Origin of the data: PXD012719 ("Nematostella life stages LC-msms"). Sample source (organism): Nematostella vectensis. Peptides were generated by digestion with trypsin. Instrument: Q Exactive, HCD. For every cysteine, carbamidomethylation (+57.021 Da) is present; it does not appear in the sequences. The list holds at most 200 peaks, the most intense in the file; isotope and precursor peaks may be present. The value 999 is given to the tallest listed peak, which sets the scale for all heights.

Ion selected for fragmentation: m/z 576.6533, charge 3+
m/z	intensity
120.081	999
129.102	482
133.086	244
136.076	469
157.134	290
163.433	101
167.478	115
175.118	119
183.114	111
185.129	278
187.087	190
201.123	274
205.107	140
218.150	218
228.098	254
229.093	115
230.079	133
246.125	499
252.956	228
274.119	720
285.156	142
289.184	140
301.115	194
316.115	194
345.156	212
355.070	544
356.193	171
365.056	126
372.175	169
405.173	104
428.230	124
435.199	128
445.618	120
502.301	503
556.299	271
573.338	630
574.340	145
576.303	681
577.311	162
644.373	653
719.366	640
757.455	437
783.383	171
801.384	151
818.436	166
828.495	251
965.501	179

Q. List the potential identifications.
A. {"SWALGSGAAVALAAAAAAAK": "99%"}

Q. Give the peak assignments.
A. b2 274.119, y8 644.373, y7 573.338, y6 502.301, a2 246.125, y1-H2O 129.102, y9 757.455, int(AL-CO) 157.134, int(AL) 185.129, y2-NH3 201.123, y10 828.495, y2 218.150, b3 345.156, b9-H2O 783.383, b9 801.384, y7 isotope 574.340, int(AAAA) 285.156, y3 289.184, int(WALG) 428.230